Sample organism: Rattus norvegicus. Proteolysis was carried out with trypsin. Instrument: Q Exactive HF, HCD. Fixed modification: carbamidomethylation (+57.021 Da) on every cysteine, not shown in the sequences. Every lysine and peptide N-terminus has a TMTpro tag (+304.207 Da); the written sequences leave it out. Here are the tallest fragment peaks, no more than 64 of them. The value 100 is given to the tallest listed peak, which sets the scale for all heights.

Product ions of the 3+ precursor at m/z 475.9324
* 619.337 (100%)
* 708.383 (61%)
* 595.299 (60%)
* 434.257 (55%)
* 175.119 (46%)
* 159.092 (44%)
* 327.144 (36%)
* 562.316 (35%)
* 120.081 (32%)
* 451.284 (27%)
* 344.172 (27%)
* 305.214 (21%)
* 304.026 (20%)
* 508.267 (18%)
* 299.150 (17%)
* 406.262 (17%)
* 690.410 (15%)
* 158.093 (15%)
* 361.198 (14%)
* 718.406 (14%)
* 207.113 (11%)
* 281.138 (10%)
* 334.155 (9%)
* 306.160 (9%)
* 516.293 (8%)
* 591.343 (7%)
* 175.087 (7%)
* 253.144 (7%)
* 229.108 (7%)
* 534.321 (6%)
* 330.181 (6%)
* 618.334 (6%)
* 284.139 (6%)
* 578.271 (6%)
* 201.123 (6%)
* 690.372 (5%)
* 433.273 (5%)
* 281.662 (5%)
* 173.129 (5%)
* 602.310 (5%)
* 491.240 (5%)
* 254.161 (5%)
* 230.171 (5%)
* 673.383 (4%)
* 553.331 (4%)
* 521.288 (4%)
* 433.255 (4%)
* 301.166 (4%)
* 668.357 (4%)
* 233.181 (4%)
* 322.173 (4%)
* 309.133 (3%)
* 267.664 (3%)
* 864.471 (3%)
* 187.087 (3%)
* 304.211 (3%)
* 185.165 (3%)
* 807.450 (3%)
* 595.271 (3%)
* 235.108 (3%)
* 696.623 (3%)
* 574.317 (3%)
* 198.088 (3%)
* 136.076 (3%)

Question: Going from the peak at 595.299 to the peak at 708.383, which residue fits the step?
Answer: The difference is 113.084, which corresponds to leucine or isoleucine (L/I), residue mass 113.084.

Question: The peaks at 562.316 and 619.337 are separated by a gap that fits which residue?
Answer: The residue matching the gap of 57.021 is glycine (G), residue mass 57.021.

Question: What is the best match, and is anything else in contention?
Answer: EQGVLSFWR
Reliability: 99%

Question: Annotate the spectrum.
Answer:
* 619.337 = b3
* 708.383 = y5
* 595.299 = y4
* 434.257 = b1
* 175.119 = y1
* 159.092 = immonium W
* 562.316 = b2
* 120.081 = immonium F
* 344.172 = y2-NH3
* 305.214 = tag ion
* 508.267 = y3
* 406.262 = a1
* 690.410 = a4
* 158.093 = y1-NH3
* 361.198 = y2
* 718.406 = b4
* 207.113 = internal-SF-CO
* 334.155 = internal-FW
* 306.160 = internal-FW-CO
* 591.343 = a3
* 534.321 = a2
* 578.271 = y4-NH3
* 201.123 = internal-LS
* 690.372 = y5-H2O
* 173.129 = internal-LS-CO
* 602.310 = b3-NH3
* 491.240 = y3-NH3
* 864.471 = y7
* 807.450 = y6
* 235.108 = internal-SF

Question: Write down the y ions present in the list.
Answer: y1, y2, y3, y4, y5, y6 and y7.

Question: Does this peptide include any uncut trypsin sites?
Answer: No.

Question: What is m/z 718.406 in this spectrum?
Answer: m/z 718.406 represents b4, namely the first 4 residues (EQGV), charge 1+.

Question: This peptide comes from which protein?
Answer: ADP/ATP translocase 2 (Slc25a5, Q09073), residues 64 to 72 (not unique: other genes encoding it, 1).